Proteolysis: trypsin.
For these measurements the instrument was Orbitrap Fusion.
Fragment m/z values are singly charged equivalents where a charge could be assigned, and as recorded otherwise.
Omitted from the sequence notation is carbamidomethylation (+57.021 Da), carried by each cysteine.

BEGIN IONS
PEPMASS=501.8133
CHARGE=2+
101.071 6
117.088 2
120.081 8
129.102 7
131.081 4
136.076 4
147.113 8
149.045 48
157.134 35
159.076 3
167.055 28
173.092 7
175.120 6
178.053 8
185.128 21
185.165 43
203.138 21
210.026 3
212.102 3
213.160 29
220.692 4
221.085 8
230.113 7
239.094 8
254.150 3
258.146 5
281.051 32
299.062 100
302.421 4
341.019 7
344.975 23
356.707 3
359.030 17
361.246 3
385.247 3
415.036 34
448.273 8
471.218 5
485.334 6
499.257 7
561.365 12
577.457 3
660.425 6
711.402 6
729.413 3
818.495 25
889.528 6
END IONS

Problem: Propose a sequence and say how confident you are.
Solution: LASAVLSTLK (confidence 99%)

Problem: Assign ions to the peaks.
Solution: 147.113 = y1 | 361.246 = y3 | 448.273 = y4 | 561.365 = y5 | 660.425 = y6 | 818.495 = y8 | 889.528 = y9 | 185.128 = b2 | 129.102 = y1-H2O | 254.150 = b3-H2O | 157.134 = a2

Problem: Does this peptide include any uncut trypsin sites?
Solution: None.

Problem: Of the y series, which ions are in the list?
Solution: y1, y3, y4, y5, y6, y8 and y9.

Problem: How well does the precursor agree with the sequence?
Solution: Theoretical m/z 501.8133; mass error 0.0 ppm.

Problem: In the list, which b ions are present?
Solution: b2.